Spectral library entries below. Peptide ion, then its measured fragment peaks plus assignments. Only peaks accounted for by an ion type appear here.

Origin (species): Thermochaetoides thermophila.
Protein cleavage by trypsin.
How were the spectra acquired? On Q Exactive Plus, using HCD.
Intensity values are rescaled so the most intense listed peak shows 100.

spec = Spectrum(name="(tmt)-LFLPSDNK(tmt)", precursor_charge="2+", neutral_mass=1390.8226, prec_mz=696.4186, data={120.081: (4, "immonium F"), 230.170: (60, "whole tag"), 315.258: (16, "a1"), 343.253: (36, "b1"), 376.275: (25, "y1"), 395.217: (3, "y5++"), 462.327: (9, "a2"), 490.320: (92, "b2"), 575.412: (11, "a3"), 603.406: (55, "b3"), 605.344: (5, "y3"), 687.411: (3, "precursor-H2O++"), 687.908: (5, "precursor-NH3++"), 692.376: (8, "y4"), 769.476: (26, "b5-H2O"), 771.421: (3, "y5-H2O"), 789.429: (100, "y5"), 902.515: (42, "b6"), 1016.561: (3, "b7"), 1049.582: (24, "y7")})
Confidence: very strong

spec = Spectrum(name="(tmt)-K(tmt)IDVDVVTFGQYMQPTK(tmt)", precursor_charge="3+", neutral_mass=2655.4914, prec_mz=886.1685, data={101.071: (7, "immonium Q"), 120.081: (22, "immonium F"), 136.075: (18, "immonium Y"), 230.170: (30, "whole tag"), 342.715: (8, "y4-H2O++"), 376.274: (45, "y1"), 408.272: (12, "b3++"), 477.322: (12, "y2"), 515.320: (64, "b5++"), 564.853: (36, "b6++"), 574.375: (100, "y3"), 614.388: (44, "b7++"), 655.907: (45, "b8-H2O++"), 664.912: (32, "b8++"), 685.406: (18, "y4-NH3"), 729.437: (11, "b9-H2O++"), 738.445: (8, "b9++"), 766.957: (12, "b10++"), 815.536: (10, "b3"), 830.986: (36, "b11++"), 833.475: (31, "y5"), 912.513: (15, "b12++"), 996.536: (19, "y6"), 1029.632: (22, "b5"), 1124.591: (8, "y7"), 1128.704: (14, "b6"), 1181.614: (18, "y8"), 1227.766: (16, "b7"), 1328.817: (8, "b8"), 1429.730: (8, "y10"), 1532.909: (7, "b10")})
Confidence: very strong

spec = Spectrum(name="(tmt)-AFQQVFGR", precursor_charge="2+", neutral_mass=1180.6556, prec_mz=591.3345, data={112.087: (9, "immonium R-NH3"), 120.081: (39, "immonium F"), 158.092: (20, "y1-NH3"), 175.119: (48, "y1"), 215.114: (17, "y2-NH3"), 230.170: (77, "whole tag"), 232.140: (9, "y2"), 273.212: (15, "a1"), 301.207: (32, "b1"), 362.181: (26, "y3-NH3"), 379.208: (11, "y3"), 448.275: (27, "b2"), 478.276: (11, "y4"), 503.262: (10, "internal FQQV"), 576.334: (42, "b3"), 582.330: (9, "precursor-H2O++"), 582.822: (15, "precursor-NH3++"), 606.334: (13, "y5"), 676.398: (10, "a4"), 704.392: (100, "b4"), 734.394: (18, "y6"), 775.468: (12, "a5"), 803.461: (66, "b5"), 881.462: (50, "y7"), 950.530: (22, "b6"), 1007.548: (16, "b7")})
Confidence: very strong

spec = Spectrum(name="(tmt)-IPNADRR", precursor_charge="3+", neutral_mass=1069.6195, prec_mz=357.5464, data={112.087: (10, "immonium R-NH3"), 157.108: (3, "y1-H2O"), 158.092: (5, "y1-NH3"), 166.113: (47, "y2++"), 175.119: (42, "y1"), 212.102: (11, "internal PN"), 215.113: (3, "y3-NH3++"), 230.170: (55, "whole tag"), 259.145: (3, "y4++"), 283.139: (4, "internal PNA"), 307.653: (3, "y5-NH3++"), 313.209: (3, "y2-H2O"), 314.193: (22, "y2-NH3"), 315.258: (37, "a1"), 331.219: (12, "y2"), 343.253: (100, "b1"), 355.687: (3, "y6-H2O++"), 364.692: (51, "y6++"), 398.166: (11, "internal PNAD"), 429.219: (12, "y3-NH3"), 500.256: (9, "y4-NH3"), 526.353: (3, "a3"), 554.269: (8, "internal PNADR"), 554.348: (12, "b3"), 614.299: (13, "y5-NH3"), 631.327: (3, "y5"), 710.368: (7, "y6-H2O"), 711.354: (12, "y6-NH3"), 728.379: (7, "y6"), 740.414: (6, "b5")})
Confidence: very strong

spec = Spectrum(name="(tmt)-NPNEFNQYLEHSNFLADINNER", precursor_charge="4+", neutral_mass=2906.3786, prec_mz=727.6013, data={110.071: (46, "immonium H"), 120.080: (87, "immonium F"), 136.075: (45, "immonium Y"), 175.119: (18, "y1"), 230.170: (37, "whole tag"), 344.212: (40, "b1"), 532.246: (45, "y4"), 555.307: (29, "b3"), 645.330: (56, "y5"), 656.356: (13, "a4"), 684.351: (73, "b4"), 760.357: (56, "y6"), 831.395: (100, "y7"), 899.920: (17, "b13-H2O++"), 908.923: (40, "b13++"), 944.479: (22, "y8"), 945.470: (15, "b6"), 973.951: (18, "b14-NH3++"), 982.458: (29, "b14++")})
Confidence: very strong